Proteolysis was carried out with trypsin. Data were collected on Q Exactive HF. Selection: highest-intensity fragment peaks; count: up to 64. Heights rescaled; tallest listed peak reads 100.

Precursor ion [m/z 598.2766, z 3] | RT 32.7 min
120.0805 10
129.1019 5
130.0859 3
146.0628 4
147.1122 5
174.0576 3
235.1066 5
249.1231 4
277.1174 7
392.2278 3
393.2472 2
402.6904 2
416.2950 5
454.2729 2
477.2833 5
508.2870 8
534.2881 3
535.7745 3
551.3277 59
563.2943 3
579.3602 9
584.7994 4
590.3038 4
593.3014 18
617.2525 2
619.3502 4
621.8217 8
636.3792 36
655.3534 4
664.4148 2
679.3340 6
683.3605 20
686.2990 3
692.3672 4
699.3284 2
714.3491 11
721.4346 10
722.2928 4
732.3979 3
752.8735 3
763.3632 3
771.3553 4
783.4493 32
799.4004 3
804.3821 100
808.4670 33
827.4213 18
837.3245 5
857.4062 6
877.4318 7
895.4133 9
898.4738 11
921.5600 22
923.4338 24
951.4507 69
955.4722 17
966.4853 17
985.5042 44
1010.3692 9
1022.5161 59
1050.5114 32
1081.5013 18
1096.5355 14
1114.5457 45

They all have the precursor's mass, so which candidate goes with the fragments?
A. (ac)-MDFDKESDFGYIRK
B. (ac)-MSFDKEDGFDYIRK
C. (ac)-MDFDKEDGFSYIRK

Choice A ((ac)-MDFDKESDFGYIRK). b and y ions that find a matching peak: 14 for A, 5 for B and 9 for C.

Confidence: almost certain, 99%
Peak labels: y1 at 147.1122; y3 at 416.2950; y4 at 579.3602; y5 at 636.3792; y6 at 783.4493; y6^2+ at 392.2278; y7 at 898.4738; y8 at 985.5042; y9 at 1114.5457; y10^2+ at 621.8217; y11^2+ at 679.3340; y12^2+ at 752.8735; b1 at 174.0576; b8 at 1010.3692; y1-18 at 129.1019; y1-17 at 130.0859; y5-17 at 619.3502; y9-18 at 1096.5355; a1 at 146.0628; imm. F at 120.0805